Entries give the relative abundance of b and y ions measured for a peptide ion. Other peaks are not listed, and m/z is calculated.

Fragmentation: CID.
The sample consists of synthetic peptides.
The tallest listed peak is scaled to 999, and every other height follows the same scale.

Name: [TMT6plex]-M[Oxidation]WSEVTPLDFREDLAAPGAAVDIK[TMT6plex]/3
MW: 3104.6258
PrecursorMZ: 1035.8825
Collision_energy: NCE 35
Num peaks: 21
376.276 20 y1+
489.360 70 y2+
878.428 10 b5+
901.504 270 y15++
902.551 100 y7+
926.443 60 b13++
959.018 10 y16++
979.476 20 b6+
982.985 40 b14++
999.604 50 y8+
1015.560 999 y17++
1018.503 20 b15++
1054.022 30 b16++
1064.086 20 y18++
1070.641 10 y9+
1114.610 20 y19++
1164.144 20 y20++
1254.762 40 y11+
1304.639 70 b9+
1309.144 80 b22++
1365.686 50 b23++

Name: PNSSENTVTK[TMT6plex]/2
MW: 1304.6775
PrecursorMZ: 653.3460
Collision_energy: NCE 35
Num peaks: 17
212.103 60 b2+
299.135 70 b3+
376.276 240 y1+
386.167 30 b4+
477.323 999 y2+
515.210 120 b5+
576.392 430 y3+
604.820 40 y9++
629.253 100 b6+
677.440 260 y4+
730.300 50 b7+
791.482 330 y5+
829.369 80 b8+
920.525 110 y6+
930.416 30 b9+
1007.557 100 y7+
1094.589 160 y8+

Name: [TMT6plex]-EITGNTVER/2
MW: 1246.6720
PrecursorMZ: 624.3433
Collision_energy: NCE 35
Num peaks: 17
175.119 30 y1+
304.162 20 y2+
359.213 519 b1+
403.230 50 y3+
445.241 20 y8++
472.297 340 b2+
504.278 100 y4+
573.345 220 b3+
618.321 30 y5+
630.366 70 b4+
675.342 250 y6+
744.409 250 b5+
776.390 490 y7+
845.457 430 b6+
889.474 579 y8+
944.525 310 b7+
1073.568 999 b8+

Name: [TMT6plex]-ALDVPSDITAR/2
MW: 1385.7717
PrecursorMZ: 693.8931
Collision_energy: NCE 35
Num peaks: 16
301.207 100 b1+
414.291 80 b2+
460.288 509 y4+
529.318 999 b3+
575.315 20 y5+
628.387 330 b4+
662.347 40 y6+
759.400 270 y7+
812.472 20 b6+
858.468 789 y8+
927.498 460 b7+
973.495 90 y9+
1040.583 50 b8+
1086.579 90 y10+
1141.630 30 b9+
1212.667 50 b10+

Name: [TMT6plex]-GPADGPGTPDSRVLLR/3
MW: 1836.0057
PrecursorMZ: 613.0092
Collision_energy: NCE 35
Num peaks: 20
287.192 20 b1+
372.248 380 y6++
401.287 20 y3+
455.282 20 b3+
478.288 20 y8++
500.355 30 y4+
528.812 10 y9++
557.322 20 y10++
570.308 549 b4+
627.330 50 b5+
634.359 999 y12++
669.336 10 b12++
727.392 10 y14++
743.489 30 y6+
775.412 50 b14++
775.918 20 y15++
781.404 20 b7+
831.954 60 b15++
882.452 20 b8+
1094.532 90 b10+